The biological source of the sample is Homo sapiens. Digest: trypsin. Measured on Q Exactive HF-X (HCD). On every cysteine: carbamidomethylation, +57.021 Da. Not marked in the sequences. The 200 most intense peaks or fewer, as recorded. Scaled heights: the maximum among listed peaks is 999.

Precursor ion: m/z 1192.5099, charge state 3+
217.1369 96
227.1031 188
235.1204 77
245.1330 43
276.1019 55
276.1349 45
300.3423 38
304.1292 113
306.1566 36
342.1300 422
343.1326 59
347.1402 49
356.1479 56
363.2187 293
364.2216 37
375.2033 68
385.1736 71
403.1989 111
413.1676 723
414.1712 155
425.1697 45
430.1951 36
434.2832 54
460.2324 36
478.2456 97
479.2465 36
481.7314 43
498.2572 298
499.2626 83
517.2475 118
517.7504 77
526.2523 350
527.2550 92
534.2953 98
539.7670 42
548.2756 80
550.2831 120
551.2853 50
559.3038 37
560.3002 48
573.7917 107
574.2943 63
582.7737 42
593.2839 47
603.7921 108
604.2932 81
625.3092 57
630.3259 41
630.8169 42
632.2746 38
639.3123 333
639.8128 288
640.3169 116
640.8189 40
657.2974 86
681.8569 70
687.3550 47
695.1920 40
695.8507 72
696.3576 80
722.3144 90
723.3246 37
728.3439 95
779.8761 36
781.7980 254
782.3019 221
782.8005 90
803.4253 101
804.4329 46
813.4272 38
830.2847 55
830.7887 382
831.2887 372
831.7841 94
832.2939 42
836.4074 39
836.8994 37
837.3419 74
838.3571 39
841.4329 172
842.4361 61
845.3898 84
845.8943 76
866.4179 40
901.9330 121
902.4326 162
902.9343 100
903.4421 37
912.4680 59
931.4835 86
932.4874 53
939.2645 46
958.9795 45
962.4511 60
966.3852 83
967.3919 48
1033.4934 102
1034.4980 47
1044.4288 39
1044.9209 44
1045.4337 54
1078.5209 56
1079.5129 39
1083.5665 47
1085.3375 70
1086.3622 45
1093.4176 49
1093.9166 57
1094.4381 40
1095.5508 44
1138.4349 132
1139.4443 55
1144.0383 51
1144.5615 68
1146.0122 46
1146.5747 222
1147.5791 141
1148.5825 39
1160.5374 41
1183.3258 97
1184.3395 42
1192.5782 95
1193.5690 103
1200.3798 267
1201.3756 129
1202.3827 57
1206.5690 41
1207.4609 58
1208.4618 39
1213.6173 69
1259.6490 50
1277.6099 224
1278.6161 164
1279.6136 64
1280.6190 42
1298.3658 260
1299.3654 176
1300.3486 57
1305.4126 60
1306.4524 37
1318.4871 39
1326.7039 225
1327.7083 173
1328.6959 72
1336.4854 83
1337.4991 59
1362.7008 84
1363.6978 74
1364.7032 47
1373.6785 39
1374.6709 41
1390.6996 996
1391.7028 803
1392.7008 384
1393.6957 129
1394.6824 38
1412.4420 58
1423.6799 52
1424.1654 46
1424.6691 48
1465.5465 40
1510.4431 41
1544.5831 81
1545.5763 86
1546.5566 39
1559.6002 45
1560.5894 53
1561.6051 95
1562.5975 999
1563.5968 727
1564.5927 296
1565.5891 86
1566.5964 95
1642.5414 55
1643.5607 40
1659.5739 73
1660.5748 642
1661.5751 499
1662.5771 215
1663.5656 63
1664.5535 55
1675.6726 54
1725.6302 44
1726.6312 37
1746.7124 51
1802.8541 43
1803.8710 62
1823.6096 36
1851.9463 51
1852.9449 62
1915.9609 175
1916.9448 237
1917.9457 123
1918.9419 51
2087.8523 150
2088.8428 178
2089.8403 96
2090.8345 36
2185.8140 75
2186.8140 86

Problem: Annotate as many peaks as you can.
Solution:
363.2187	y3 +PDK[Label:2H(4)]
478.2456	y4 +D
722.3144	y6 +ED
837.3419	y7 +D
966.3852	y8 +E
1138.4349	y10 +GD
1660.5748	y14
830.7887	y14++
2185.8140	y19
1093.4176	y19++
245.1330	b2 +ML
550.2831	b5 +PHA
803.4253	b8 +PGV
931.4835	b9 +Q
1078.5209	b10 +M[Oxidation]
539.7670	b10++
1206.5690	b11 +Q
603.7921	b11++
1277.6099	b12 +A
639.3123	b12++
1390.6996	b13 +I
695.8507	b13++
866.4179	b16++ +PED
1802.8541	b17 +A
901.9330	b17++
460.2324	y4-H2O
1207.4609	y11-H3PO4
1465.5465	y13-H3PO4
1562.5975	y14-H3PO4
781.7980	y14-H3PO4++
1675.6726	y15-H3PO4
1746.7124	y16-H3PO4
2087.8523	y19-H3PO4
1044.4288	y19-H3PO4++
1213.6173	b12-CH4SO
1326.7039	b13-CH4SO
1373.6785	b13-NH3
1851.9463	b18-CH4SO
217.1369	a2
1362.7008	a13
227.1031	internal PE
235.1204	internal PH
276.1019	internal QM[Oxidation]
306.1566	internal PHA
342.1300	internal PED
347.1402	internal M[Oxidation]QA
356.1479	internal PEE
413.1676	internal PEDA
526.2523	internal PEDAI
559.3038	internal PHAPGV
695.1920	internal PEES[Phospho]GD
343.1326	internal PED M+1
364.2216	y3 M+1
414.1712	internal PEDA M+1
479.2465	y4 M+1
527.2550	internal PEDAI M+1
551.2853	b5 M+1
604.2932	b11++ M+1
639.8128	b12++ M+1
640.3169	b12++ M+2
640.8189	b12++ M+3
696.3576	b13++ M+1
782.3019	y14-H3PO4++ M+1
782.8005	y14-H3PO4++ M+2
804.4329	b8 M+1
831.2887	y14++ M+1
831.7841	y14++ M+2
902.4326	b17++ M+1
902.9343	b17++ M+2
903.4421	b17++ M+3
932.4874	b9 M+1
967.3919	y8 M+1
1093.9166	y19++ M+1
1139.4443	y10 M+1
1208.4618	y11-H3PO4 M+1
1278.6161	b12 M+1
1279.6136	b12 M+2
1280.6190	b12 M+3
1327.7083	b13-CH4SO M+1
1363.6978	a13 M+1
1364.7032	a13 M+2
1374.6709	b13-NH3 M+1
1391.7028	b13 M+1
1392.7008	b13 M+2
1393.6957	b13 M+3
1563.5968	y14-H3PO4 M+1
1564.5927	y14-H3PO4 M+2
1565.5891	y14-H3PO4 M+3
1661.5751	y14 M+1
1662.5771	y14 M+2
1803.8710	b17 M+1
1852.9449	b18-CH4SO M+1
2088.8428	y19-H3PO4 M+1
2089.8403	y19-H3PO4 M+2
2090.8345	y19-H3PO4 M+3
2186.8140	y19 M+1

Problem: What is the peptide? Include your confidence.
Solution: MLPHAPGVQM[Oxidation]QAIPEDAIPEES[Phospho]GDEDEDDPDK[Label:2H(4)]
Conf.: 99%

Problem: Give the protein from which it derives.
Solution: Histone deacetylase 1 (HDAC1, Q13547), residues 372 to 403.

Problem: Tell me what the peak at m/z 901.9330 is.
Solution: At m/z 901.9330: b17++, corresponding to the first 17 residues (MLPHAPGVQMQAIPEDA), charge 2+.

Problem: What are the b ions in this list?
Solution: b2, b5, b8, b9, b10, b11, b12, b13, b16 and b17.

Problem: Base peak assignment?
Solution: m/z 1562.5975 is assigned as y14-H3PO4, that is, the last 14 residues (PEESGDEDEDDPDK), charge 1+ after loss of phosphoric acid.